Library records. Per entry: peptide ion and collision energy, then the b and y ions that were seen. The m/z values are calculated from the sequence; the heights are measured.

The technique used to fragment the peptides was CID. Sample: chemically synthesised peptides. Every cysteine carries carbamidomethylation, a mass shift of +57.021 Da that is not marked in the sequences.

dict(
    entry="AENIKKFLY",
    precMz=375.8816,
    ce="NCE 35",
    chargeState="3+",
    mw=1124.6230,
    peaks=[
    (182.0812, 20, "y1+"),
    (201.0870, 10, "b2+"),
    (278.6581, 1, "b5++"),
    (285.6679, 1, "y4++"),
    (295.1652, 15, "y2+"),
    (315.1299, 3, "b3+"),
    (349.7154, 3, "y5++"),
    (406.2574, 6, "y6++"),
    (428.2140, 3, "b4+"),
    (442.2336, 1, "y3+"),
    (463.2789, 59, "y7++"),
    (472.7818, 13, "b8++"),
    (527.8002, 100, "y8++"),
    (570.3286, 3, "y4+"),
    (684.4039, 1, "b6+"),
    (698.4236, 2, "y5+"),
    (811.5076, 1, "y6+"),
    (831.4723, 1, "b7+")
]
)

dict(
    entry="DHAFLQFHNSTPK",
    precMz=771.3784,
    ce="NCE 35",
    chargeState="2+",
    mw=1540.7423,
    peaks=[
    (244.1656, 17, "y2+"),
    (253.0931, 34, "b2+"),
    (324.1302, 49, "b3+"),
    (342.1772, 1, "y6++"),
    (345.2133, 6, "y3+"),
    (415.7114, 1, "y7++"),
    (430.2085, 1, "b7++"),
    (432.2453, 5, "y4+"),
    (471.1987, 35, "b4+"),
    (498.7379, 1, "b8++"),
    (536.2827, 3, "y9++"),
    (546.2882, 28, "y5+"),
    (555.7594, 2, "b9++"),
    (584.2827, 39, "b5+"),
    (599.2755, 2, "b10++"),
    (609.8170, 5, "y10++"),
    (645.3355, 24, "y11++"),
    (649.7993, 7, "b11++"),
    (683.3471, 39, "y6+"),
    (698.3256, 4, "b12++"),
    (712.3413, 35, "b6+"),
    (713.8649, 100, "y12++"),
    (830.4155, 62, "y7+"),
    (859.4097, 25, "b7+"),
    (958.4741, 70, "y8+"),
    (996.4686, 23, "b8+"),
    (1071.5582, 66, "y9+"),
    (1110.5116, 15, "b9+"),
    (1197.5436, 9, "b10+"),
    (1218.6266, 65, "y10+"),
    (1289.6637, 48, "y11+"),
    (1298.5913, 31, "b11+"),
    (1395.6440, 1, "b12+")
]
)

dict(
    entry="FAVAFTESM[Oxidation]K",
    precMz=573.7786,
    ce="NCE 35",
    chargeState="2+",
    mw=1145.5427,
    peaks=[
    (219.1128, 40, "b2+"),
    (294.1482, 2, "y2+"),
    (306.1389, 1, "y5++"),
    (318.1812, 39, "b3+"),
    (379.6731, 1, "y6++"),
    (381.1802, 13, "y3+"),
    (389.2183, 27, "b4+"),
    (415.1917, 1, "y7++"),
    (464.7259, 31, "y8++"),
    (500.2444, 2, "y9++"),
    (510.2228, 18, "y4+"),
    (536.2867, 23, "b5+"),
    (611.2705, 49, "y5+"),
    (637.3344, 8, "b6+"),
    (758.3389, 93, "y6+"),
    (766.3770, 7, "b7+"),
    (829.3760, 100, "y7+"),
    (853.4091, 2, "b8+"),
    (928.4445, 64, "y8+"),
    (999.4816, 3, "y9+"),
    (1000.4445, 6, "b9+")
]
)

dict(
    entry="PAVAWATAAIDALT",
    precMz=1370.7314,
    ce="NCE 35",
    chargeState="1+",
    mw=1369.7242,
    peaks=[
    (525.2820, 3, "b5+"),
    (532.2977, 1, "y5+"),
    (596.3191, 8, "b6+"),
    (603.3348, 1, "y6+"),
    (674.3719, 1, "y7+"),
    (697.3668, 5, "b7+"),
    (768.4039, 7, "b8+"),
    (775.4196, 1, "y8+"),
    (839.4410, 29, "b9+"),
    (846.4567, 1, "y9+"),
    (952.5251, 26, "b10+"),
    (1032.5360, 2, "y10+"),
    (1067.5520, 26, "b11+"),
    (1103.5731, 4, "y11+"),
    (1138.5891, 86, "b12+"),
    (1202.6416, 1, "y12+"),
    (1251.6732, 100, "b13+"),
    (1273.6787, 1, "y13+")
]
)

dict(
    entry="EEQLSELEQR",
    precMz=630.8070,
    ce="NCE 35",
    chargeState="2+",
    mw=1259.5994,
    peaks=[
    (259.0925, 1, "b2+"),
    (303.1775, 22, "y2+"),
    (381.1931, 1, "y6++"),
    (387.1510, 7, "b3+"),
    (432.2201, 46, "y3+"),
    (500.2351, 11, "b4+"),
    (501.7644, 14, "y8++"),
    (545.3042, 50, "y4+"),
    (566.2856, 1, "y9++"),
    (587.2672, 9, "b5+"),
    (674.3468, 40, "y5+"),
    (716.3098, 5, "b6+"),
    (761.3788, 100, "y6+"),
    (829.3938, 10, "b7+"),
    (874.4629, 29, "y7+"),
    (958.4364, 6, "b8+"),
    (1002.5214, 6, "y8+"),
    (1086.4950, 5, "b9+"),
    (1131.5641, 1, "y9+")
]
)

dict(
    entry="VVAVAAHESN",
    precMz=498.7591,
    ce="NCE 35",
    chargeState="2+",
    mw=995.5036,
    peaks=[
    (199.1441, 33, "b2+"),
    (220.0928, 2, "y2+"),
    (270.1812, 20, "b3+"),
    (279.1194, 1, "y5++"),
    (314.6379, 1, "y6++"),
    (324.6950, 1, "b7++"),
    (349.1354, 2, "y3+"),
    (364.1721, 1, "y7++"),
    (369.2496, 18, "b4+"),
    (389.2163, 1, "b8++"),
    (399.6907, 8, "y8++"),
    (432.7323, 4, "b9++"),
    (440.2867, 14, "b5+"),
    (449.2249, 2, "y9++"),
    (486.1943, 6, "y4+"),
    (511.3239, 5, "b6+"),
    (557.2314, 20, "y5+"),
    (628.2686, 46, "y6+"),
    (648.3828, 5, "b7+"),
    (727.3369, 22, "y7+"),
    (777.4254, 6, "b8+"),
    (798.3741, 100, "y8+"),
    (864.4574, 33, "b9+"),
    (897.4424, 2, "y9+")
]
)

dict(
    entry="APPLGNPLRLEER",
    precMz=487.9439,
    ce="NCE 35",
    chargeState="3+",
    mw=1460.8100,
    peaks=[
    (169.0972, 5, "b2+"),
    (175.1190, 1, "y1+"),
    (217.1057, 1, "y3++"),
    (266.1499, 1, "b3+"),
    (304.1616, 1, "y2+"),
    (351.6983, 1, "y5++"),
    (379.2340, 1, "b4+"),
    (408.2403, 1, "y6++"),
    (433.2041, 1, "y3+"),
    (436.2554, 1, "b5+"),
    (456.7667, 1, "y7++"),
    (458.7718, 1, "b9++"),
    (513.7881, 1, "y8++"),
    (542.2989, 5, "y9++"),
    (550.2984, 1, "b6+"),
    (579.8351, 1, "b11++"),
    (598.8409, 2, "y10++"),
    (644.3564, 1, "b12++"),
    (647.3511, 100, "b7+"),
    (647.3673, 100, "y11++"),
    (695.8937, 1, "y12++"),
    (702.3893, 1, "y5+"),
    (760.4352, 1, "b8+"),
    (916.5363, 1, "b9+")
]
)